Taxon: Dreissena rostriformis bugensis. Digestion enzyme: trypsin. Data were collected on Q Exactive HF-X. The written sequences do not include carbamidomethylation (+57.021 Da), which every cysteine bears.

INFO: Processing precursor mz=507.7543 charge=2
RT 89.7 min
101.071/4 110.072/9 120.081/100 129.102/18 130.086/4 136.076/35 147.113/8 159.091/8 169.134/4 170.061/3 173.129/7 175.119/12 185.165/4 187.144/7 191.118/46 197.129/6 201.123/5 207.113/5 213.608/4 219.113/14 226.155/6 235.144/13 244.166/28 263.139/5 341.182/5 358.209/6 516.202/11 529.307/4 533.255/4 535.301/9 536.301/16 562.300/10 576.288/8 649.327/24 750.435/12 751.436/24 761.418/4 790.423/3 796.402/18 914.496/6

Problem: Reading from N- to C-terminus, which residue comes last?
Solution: Residue: lysine (K).

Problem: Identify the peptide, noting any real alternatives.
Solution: AFFSGFNPK - confident

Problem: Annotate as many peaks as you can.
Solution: [(147.113, "y1"), (244.166, "y2"), (358.209, "y3"), (562.300, "y5"), (649.327, "y6"), (796.402, "y7"), (219.113, "b2"), (129.102, "y1-H2O"), (130.086, "y1-NH3"), (226.155, "y2-H2O"), (341.182, "y3-NH3"), (191.118, "a2"), (120.081, "Imm-F")]